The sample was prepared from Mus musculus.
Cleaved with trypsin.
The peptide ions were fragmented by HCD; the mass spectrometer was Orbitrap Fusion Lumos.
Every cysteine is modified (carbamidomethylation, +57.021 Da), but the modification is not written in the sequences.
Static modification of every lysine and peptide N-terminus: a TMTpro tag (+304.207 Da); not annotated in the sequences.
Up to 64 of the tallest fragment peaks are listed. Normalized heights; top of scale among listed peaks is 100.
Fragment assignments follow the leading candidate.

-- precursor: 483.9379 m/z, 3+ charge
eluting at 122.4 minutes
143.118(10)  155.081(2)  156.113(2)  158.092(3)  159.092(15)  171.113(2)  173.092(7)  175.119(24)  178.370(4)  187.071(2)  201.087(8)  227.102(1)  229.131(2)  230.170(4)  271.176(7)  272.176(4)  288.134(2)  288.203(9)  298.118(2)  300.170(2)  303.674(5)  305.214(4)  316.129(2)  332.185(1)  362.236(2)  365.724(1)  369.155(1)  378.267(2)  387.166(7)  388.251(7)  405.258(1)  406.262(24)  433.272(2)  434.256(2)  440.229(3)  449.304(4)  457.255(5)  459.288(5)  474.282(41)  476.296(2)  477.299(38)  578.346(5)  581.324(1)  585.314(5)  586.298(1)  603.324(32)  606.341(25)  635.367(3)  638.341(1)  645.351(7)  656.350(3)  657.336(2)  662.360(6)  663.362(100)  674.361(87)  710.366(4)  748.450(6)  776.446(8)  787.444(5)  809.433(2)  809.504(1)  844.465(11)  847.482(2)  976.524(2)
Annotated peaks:
663.362  b4
674.361  y5
474.282  y3
477.299  b2
603.324  y4
606.341  b3
406.262  b1
175.119  y1
159.092  imm. W
844.465  y7
143.118  int. GI-CO
288.203  y2
201.087  int. AE
776.446  b5
271.176  y2-NH3
173.092  int. AE-CO
645.351  b4-H2O
387.166  int. AEW
748.450  a5
787.444  y6
459.288  b2-H2O
457.255  y3-NH3
578.346  a3
585.314  y4-H2O
272.176  int. WL-CO
305.214  intact tag
449.304  a2
635.367  a4
158.092  y1-NH3
656.350  y5-H2O
300.170  int. WL
298.118  int. EW-H2O
976.524  b7
316.129  int. EW
378.267  a1
171.113  int. GI
847.482  b6
229.131  y3-NH3++
187.071  int. EG
288.134  int. EW-CO
657.336  y5-NH3
369.155  int. AEW-H2O
586.298  y4-NH3
Rank 1: TAEGIAEWLR (prob. 99%)
Calculated monoisotopic mass: 1448.7948 Da
Backbone bonds with an ion: 9 of 9
Protein match: Protein disulfide-isomerase A2 (Pdia2, D3Z6P0)
Position in protein: 142-151